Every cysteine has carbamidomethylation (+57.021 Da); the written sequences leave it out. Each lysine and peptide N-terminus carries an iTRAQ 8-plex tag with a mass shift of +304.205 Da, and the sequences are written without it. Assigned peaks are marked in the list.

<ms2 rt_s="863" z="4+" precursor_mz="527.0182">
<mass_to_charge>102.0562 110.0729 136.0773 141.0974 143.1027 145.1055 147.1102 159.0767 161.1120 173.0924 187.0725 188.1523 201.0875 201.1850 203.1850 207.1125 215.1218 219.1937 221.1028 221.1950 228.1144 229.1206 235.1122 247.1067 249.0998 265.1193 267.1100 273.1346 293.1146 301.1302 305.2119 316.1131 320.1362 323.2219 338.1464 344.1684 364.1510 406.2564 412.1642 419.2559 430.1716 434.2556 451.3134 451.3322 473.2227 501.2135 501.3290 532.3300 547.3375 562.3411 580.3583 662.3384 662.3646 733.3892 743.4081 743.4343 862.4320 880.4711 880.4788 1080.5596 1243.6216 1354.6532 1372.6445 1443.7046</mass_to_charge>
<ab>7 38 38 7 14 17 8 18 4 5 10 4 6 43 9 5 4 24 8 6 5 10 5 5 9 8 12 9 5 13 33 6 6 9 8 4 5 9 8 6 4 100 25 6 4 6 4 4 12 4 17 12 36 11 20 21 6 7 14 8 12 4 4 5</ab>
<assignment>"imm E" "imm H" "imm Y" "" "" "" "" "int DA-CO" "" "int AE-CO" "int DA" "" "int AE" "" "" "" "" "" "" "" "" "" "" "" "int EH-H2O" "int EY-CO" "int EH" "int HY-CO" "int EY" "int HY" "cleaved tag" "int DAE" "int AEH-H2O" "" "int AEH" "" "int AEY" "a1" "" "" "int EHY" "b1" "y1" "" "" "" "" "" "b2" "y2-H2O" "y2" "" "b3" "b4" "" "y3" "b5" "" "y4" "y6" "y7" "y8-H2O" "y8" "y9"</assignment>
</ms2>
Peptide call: ELDAEYAEHYEK
Match probability: 99%
Alternatives: none
Modified residues: only the fixed ones; Theoretical neutral mass: 2104.0574 Da; Precursor error: -6.5 ppm; Matched intensity: 66%; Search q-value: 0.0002; Order taken from the database: A7-E8

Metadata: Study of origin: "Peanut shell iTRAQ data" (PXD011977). Organism: Arachis hypogaea. Recorded for this sample: run type: fraction series; material: shell; extract: high-pH reversed-phase peptide fraction; itraq channels: mixed treatment conditions. The protease used was trypsin. Acquired on TripleTOF 5600.